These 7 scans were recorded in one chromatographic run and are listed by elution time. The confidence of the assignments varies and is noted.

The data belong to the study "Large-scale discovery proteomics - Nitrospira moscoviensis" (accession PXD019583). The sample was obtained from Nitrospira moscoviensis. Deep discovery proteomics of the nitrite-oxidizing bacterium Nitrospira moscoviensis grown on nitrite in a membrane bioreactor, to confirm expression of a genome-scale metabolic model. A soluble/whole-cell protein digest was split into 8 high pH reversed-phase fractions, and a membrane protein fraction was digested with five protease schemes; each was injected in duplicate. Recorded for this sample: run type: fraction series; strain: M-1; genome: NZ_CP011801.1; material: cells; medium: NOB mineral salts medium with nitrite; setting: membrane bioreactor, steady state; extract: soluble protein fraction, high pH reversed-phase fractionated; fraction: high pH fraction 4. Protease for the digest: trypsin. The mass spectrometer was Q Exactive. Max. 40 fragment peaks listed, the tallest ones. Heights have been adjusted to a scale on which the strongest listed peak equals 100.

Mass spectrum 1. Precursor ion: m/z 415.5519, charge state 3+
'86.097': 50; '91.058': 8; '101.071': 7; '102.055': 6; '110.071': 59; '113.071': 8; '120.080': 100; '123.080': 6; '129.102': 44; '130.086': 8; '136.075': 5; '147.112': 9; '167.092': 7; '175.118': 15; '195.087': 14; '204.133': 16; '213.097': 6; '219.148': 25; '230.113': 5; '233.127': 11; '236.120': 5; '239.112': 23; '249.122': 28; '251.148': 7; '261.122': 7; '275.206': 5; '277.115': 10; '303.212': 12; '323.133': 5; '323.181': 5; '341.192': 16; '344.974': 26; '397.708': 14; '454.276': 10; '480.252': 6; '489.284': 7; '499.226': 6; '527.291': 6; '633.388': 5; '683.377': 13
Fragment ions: no assignments
Top hit: not identified

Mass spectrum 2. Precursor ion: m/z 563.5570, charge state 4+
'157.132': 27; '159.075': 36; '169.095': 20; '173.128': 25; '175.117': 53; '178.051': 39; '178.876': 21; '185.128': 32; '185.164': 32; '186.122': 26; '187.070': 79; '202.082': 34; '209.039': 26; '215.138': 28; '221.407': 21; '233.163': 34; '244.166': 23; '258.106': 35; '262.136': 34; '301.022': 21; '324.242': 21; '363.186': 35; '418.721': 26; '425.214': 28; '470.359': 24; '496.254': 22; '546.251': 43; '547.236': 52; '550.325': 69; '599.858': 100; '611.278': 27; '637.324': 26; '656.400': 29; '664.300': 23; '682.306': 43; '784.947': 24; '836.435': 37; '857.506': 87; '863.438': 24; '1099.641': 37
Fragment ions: no assignments
Top hit: unknown

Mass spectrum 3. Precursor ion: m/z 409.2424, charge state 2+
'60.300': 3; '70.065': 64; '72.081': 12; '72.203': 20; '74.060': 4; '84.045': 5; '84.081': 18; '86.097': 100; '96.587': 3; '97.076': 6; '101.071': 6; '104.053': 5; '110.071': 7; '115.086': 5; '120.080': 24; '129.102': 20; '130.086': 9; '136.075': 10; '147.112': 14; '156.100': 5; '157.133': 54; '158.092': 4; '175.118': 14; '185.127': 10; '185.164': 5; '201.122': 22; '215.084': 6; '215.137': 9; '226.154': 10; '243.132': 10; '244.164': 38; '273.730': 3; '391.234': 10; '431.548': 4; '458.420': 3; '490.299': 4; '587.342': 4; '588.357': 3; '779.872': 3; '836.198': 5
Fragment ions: no assignments
Top hit: unassigned

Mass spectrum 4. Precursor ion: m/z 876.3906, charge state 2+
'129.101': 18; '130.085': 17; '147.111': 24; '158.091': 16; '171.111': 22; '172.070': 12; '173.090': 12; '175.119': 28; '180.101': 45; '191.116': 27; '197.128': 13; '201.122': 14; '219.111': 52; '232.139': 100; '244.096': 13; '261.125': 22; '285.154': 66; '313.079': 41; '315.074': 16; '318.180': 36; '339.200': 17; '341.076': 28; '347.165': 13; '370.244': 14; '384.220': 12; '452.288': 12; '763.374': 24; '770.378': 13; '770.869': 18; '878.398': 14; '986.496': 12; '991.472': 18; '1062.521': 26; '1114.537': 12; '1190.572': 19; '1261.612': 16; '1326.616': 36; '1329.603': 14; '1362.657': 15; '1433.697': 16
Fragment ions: no assignments
Top hit: no reliable match
Seems to contain ions of: AFVATAQALDAEMKER (2+), giving 175.119 y1; 219.111 b2; 318.180 b3; 763.374 y6; 878.398 y7; 1062.521 y9; 1261.612 y11; 1433.697 y13

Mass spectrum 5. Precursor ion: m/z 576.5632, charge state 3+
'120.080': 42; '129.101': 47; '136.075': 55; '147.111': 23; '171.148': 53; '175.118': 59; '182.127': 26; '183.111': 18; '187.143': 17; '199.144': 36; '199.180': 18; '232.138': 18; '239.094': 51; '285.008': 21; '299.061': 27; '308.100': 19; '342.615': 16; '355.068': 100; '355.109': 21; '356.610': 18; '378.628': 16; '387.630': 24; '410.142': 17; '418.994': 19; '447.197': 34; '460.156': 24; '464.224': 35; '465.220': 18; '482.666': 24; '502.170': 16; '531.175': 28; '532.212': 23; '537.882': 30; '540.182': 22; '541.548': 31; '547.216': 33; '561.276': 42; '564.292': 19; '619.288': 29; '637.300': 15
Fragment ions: no assignments
Top hit: unidentified

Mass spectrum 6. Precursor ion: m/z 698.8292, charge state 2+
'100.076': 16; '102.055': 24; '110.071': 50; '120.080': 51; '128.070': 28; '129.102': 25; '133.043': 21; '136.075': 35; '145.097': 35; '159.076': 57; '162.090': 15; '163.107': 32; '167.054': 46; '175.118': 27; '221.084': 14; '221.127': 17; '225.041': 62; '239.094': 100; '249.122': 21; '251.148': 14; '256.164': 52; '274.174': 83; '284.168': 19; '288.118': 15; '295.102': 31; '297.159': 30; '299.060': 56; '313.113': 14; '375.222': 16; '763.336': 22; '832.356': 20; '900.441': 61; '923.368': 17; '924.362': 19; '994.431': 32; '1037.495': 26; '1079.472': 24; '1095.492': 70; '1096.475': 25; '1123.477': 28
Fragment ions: no assignments
Top hit: unassigned

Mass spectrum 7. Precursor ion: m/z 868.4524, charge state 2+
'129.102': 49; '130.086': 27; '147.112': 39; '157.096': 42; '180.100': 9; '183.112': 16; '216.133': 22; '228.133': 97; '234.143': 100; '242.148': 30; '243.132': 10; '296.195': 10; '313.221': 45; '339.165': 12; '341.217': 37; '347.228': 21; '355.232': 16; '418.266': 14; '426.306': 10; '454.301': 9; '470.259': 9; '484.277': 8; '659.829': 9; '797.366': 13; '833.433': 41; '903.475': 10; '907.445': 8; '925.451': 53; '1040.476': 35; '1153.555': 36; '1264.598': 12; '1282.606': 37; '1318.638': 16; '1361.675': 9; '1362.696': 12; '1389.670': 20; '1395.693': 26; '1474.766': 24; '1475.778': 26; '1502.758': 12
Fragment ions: no assignments
Top hit: no peptide assigned